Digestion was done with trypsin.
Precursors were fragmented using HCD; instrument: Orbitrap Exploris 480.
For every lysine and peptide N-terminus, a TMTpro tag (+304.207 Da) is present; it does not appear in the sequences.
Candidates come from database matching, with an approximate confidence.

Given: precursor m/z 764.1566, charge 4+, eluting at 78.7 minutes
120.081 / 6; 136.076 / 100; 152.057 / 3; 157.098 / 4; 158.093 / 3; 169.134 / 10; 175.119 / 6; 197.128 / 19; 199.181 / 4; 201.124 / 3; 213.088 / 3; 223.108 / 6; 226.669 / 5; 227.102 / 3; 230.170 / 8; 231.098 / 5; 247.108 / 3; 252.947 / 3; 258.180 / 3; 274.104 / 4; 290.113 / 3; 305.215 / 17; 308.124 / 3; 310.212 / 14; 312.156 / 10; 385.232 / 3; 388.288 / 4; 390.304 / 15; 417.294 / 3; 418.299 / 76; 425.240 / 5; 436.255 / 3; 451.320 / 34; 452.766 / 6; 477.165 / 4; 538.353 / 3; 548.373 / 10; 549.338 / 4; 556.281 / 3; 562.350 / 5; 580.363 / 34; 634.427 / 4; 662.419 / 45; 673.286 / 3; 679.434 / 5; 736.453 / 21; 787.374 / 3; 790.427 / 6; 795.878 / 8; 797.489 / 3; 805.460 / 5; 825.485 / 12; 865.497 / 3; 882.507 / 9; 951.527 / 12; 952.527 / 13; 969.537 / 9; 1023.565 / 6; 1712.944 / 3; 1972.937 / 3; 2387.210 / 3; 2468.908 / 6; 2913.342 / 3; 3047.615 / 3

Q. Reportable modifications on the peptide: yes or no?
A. No.

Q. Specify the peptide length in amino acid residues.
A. Its length is 22 residues.

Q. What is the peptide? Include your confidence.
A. IPFYGSYTEMDPVIIASEGVEK
P(correct): 99%
Alternatives: none

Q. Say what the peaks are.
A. {"120.081": "Imm-F", "136.076": "Imm-Y", "157.098": "internal GV", "169.134": "internal PV-CO", "197.128": "internal PV", "213.088": "internal DP", "231.098": "internal TE", "274.104": "internal SEG", "290.113": "internal YGS-H2O", "305.215": "cleaved tag", "308.124": "internal YGS", "310.212": "internal PVI", "312.156": "internal DPV", "390.304": "a1", "418.299": "b1", "425.240": "internal DPVI", "451.320": "y1", "477.165": "internal TEMD", "562.350": "y2-H2O", "580.363": "y2", "634.427": "a3", "662.419": "b3", "679.434": "y3", "736.453": "y4", "797.489": "a4", "825.485": "b4", "865.497": "y5", "882.507": "b5", "951.527": "b6-H2O", "952.527": "y6", "969.537": "b6", "1023.565": "y7"}

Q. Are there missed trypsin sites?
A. Count: 0.